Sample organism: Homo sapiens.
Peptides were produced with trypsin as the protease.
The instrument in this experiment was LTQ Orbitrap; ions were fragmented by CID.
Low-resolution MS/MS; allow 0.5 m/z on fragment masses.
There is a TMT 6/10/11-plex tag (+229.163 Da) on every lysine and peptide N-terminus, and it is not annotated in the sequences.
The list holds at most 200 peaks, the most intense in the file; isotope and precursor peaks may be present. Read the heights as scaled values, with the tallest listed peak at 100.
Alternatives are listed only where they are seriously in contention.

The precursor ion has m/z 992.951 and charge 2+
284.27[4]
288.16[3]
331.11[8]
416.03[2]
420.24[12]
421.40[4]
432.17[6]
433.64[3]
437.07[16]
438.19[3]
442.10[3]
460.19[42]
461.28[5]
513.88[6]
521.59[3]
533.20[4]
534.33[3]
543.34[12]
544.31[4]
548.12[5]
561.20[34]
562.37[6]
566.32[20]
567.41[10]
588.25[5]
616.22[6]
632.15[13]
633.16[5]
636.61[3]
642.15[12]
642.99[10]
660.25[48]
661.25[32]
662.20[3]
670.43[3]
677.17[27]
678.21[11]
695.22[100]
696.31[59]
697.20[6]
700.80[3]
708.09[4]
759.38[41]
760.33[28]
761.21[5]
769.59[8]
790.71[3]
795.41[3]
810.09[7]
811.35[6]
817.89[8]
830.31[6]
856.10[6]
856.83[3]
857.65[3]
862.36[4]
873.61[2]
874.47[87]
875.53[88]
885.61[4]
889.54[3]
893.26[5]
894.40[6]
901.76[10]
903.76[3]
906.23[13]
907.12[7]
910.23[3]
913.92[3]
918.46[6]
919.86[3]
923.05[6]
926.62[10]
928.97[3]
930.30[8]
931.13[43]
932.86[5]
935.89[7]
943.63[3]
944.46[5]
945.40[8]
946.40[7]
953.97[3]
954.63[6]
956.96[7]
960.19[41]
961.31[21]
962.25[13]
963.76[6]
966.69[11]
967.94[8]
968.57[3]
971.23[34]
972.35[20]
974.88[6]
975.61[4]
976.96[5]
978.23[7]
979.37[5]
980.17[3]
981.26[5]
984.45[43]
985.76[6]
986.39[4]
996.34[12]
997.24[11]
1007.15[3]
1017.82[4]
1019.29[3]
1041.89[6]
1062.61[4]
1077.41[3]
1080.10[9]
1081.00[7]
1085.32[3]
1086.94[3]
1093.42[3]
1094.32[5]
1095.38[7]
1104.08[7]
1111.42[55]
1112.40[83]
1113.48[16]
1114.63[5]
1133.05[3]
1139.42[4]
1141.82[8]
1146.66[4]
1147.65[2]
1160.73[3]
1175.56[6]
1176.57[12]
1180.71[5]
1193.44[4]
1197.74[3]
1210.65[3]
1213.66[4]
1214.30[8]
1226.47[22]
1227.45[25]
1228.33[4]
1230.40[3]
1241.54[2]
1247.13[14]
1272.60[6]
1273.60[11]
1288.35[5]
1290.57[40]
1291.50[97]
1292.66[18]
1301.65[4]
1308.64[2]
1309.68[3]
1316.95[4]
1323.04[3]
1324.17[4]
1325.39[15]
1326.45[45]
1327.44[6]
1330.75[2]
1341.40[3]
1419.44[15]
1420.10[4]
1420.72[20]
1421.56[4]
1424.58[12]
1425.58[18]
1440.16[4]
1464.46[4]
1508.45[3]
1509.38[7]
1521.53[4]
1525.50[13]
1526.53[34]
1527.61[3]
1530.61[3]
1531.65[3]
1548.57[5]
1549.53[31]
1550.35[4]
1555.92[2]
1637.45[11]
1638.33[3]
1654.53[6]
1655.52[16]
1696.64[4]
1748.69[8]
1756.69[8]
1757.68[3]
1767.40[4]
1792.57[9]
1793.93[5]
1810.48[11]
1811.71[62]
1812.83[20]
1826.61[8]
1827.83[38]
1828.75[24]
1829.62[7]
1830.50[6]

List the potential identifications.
{"TETVVDDWDEEFDR": "99%"}

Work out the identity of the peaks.
b1+ at 331.11 | a2+ at 432.17 | y3+ at 437.07 | y3+ M+1 at 438.19 | b2-H2O+ at 442.10 | b2+ at 460.19 | b2+ M+1 at 461.28 | a3+ at 533.20 | b3-H2O+ at 543.34 | b3-H2O+ M+1 at 544.31 | b3+ at 561.20 | b3+ M+1 at 562.37 | y4+ at 566.32 | b4+ at 660.25 | y5-H2O+ at 677.17 | y5+ at 695.22 | y5+ M+1 at 696.31 | b5+ at 759.38 | b6+ at 874.47 | y7+ at 996.34 | y8-H2O+ at 1093.42 | y8-NH3+ at 1094.32 | y8+ at 1111.42 | b8+ at 1175.56 | y9+ at 1226.47 | b9-H2O+ at 1272.60 | b9+ at 1290.57 | y10+ at 1325.39 | y11+ at 1424.58 | y12+ at 1525.50 | b11-H2O+ at 1530.61 | b11-H2O+ M+1 at 1531.65 | b11+ at 1548.57 | y13+ at 1654.53

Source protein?
Ubiquitin carboxyl-terminal hydrolase 36 (USP36, Q9P275), residues 1065 to 1078.

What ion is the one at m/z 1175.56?
That peak, m/z 1175.56, is b8+: the first 8 residues (TETVVDDW), charge 1+.

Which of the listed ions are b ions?
b1, b2, b3, b4, b5, b6, b8, b9 and b11.

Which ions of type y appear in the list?
y3, y4, y5, y7, y8, y9, y10, y11, y12 and y13.